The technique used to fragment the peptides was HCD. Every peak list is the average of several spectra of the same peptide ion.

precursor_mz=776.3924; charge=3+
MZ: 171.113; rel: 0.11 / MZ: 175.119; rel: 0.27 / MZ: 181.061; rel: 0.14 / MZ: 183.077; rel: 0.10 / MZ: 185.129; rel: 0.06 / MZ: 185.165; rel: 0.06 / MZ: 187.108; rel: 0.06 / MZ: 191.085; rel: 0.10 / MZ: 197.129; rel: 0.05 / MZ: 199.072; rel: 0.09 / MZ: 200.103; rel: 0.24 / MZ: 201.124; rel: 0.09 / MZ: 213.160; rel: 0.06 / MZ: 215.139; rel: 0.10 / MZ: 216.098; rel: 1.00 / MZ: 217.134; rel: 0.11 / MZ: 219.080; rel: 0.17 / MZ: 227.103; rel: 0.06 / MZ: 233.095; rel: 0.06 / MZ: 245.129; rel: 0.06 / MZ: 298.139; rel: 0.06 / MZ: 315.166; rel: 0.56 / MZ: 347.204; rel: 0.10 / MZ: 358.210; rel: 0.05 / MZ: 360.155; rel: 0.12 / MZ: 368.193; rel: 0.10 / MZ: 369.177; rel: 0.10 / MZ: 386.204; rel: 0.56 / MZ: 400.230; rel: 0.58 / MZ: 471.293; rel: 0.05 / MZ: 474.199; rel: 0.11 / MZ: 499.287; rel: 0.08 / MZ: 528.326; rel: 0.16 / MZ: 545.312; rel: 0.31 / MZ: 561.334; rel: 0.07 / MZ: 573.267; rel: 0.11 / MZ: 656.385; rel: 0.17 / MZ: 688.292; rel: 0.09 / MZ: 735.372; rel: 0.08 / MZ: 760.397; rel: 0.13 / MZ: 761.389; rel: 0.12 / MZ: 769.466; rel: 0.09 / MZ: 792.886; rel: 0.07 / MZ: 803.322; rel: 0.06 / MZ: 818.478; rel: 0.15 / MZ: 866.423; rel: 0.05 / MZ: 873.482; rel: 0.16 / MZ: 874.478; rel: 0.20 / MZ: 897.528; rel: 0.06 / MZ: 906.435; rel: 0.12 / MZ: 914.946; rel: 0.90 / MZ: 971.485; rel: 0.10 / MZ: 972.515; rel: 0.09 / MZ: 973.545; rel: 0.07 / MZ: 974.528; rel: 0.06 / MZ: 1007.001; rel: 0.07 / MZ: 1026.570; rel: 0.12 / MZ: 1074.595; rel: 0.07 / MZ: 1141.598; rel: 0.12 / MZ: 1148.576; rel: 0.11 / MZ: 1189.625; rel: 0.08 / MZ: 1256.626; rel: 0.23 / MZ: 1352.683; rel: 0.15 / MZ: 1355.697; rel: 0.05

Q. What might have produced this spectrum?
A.
1. SQVAIPFDNVDDEQIQKPQR: 99%

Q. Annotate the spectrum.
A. 175.119 y1+, 400.230 y3+, 528.326 y4+, 656.385 y5+, 769.466 y6+, 897.528 y7+, 1026.570 y8+, 1141.598 y9+, 1256.626 y10+, 1355.697 y11+, 735.372 y12++, 792.886 y13++, 866.423 y14++, 914.946 y15++, 971.485 y16++, 1007.001 y17++, 216.098 b2+, 315.166 b3+, 386.204 b4+, 499.287 b5+, 906.435 y15-NH3++, 199.072 b2-NH3+, 298.139 b3-NH3+, 368.193 b4-H2O+, 369.177 b4-NH3+, 358.210 a4+, 471.293 a5+, 171.113 int VA, 185.129 int AI, 217.134 int PF-CO, 245.129 int PF, 360.155 int PFD, 474.199 int PFDN, 573.267 int PFDNV, 688.292 int PFDNVD

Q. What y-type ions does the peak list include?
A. y1, y3, y4, y5, y6, y7, y8, y9, y10, y11, y12, y13, y14, y15, y16 and y17.

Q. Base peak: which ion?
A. The peak at m/z 216.098 is the ion b2+, which here means the first 2 residues (SQ), charge 1+.